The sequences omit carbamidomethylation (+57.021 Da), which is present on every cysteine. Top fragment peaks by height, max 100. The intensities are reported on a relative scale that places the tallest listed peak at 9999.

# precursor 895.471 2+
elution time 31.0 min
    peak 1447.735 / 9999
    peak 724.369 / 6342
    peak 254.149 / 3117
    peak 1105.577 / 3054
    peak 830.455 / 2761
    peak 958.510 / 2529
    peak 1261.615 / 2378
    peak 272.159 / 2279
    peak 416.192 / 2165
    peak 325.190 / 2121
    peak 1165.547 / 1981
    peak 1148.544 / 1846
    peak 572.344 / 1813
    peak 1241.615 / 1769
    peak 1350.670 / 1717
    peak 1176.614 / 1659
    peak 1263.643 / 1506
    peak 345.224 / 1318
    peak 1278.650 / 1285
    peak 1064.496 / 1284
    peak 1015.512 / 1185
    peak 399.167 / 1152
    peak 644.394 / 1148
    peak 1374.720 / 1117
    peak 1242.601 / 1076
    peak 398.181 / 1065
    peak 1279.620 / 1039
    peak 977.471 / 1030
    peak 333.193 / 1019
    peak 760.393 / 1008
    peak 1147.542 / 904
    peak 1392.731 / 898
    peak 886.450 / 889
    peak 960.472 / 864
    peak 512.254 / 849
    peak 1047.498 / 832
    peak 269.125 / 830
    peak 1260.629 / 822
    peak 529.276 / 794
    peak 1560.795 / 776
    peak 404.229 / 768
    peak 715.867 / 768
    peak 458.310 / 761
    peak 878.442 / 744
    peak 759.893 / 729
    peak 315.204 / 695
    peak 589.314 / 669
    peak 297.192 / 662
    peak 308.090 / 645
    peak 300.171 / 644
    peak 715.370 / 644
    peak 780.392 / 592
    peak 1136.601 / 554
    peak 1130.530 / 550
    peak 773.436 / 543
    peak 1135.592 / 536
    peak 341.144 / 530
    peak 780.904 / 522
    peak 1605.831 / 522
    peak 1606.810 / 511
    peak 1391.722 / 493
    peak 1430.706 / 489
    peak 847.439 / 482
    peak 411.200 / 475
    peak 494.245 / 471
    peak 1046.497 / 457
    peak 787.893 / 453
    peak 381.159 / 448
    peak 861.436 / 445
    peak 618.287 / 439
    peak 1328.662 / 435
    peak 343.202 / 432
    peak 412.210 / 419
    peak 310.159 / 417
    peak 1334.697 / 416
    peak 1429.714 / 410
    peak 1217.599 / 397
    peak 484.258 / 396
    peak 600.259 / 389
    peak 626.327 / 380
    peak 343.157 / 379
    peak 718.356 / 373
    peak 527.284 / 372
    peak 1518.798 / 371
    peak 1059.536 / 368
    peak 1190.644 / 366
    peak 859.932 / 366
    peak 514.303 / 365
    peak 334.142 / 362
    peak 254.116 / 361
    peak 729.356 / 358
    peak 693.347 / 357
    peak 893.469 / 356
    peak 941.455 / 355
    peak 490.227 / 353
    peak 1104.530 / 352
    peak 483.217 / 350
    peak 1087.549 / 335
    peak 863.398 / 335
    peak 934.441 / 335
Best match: LASAPSSAFQGEWLLGR
Match probability: 0.90
Could also be: nothing close
Modifications: none
Formula: C81H124N22O24
Explained intensity: 50%
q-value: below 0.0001
Neutral mass: 1788.927 Da
Stretches of unproven order: L1-A2, L15-R17
Fragment annotation: {"345.22": "y3+", "458.31": "y4+", "644.39": "y5+", "773.44": "y6+", "830.46": "y7+", "958.51": "y8+", "1105.58": "y9+", "1176.61": "y10+", "1263.64": "y11+", "1350.67": "y12+", "1447.74": "y13+", "724.37": "y13++", "1518.80": "y14+", "759.89": "y14++", "1605.83": "y15+", "272.16": "b3+", "343.20": "b4+", "527.28": "b6+", "960.47": "b10+", "1087.55": "y9-H2O+", "1429.71": "y13-H2O+", "1430.71": "y13-NH3+", "715.37": "y13-H2O++", "715.87": "y13-NH3++", "254.15": "b3-H2O+", "325.19": "b4-H2O+", "315.20": "a4+", "886.45": "parent-H2O++", "300.17": "int(WL)", "490.23": "int(PSSAF)", "618.29": "int(PSSAFQ)", "760.39": "y14++ 13C"}

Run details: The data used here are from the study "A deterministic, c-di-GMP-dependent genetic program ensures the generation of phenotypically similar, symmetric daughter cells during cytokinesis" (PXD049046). The material is from Myxococcus xanthus. Experimental condition: material: cells; treatment: biotin 100 µM and cephalexin 35 µg/ml; time: 4 h; medium: 1% CTT liquid medium; extract: streptavidin enrichment of biotinylated proteins, on-bead tryptic digest. Protease used: trypsin. The instrument in this experiment was Orbitrap Exploris 480; ions were fragmented by HCD.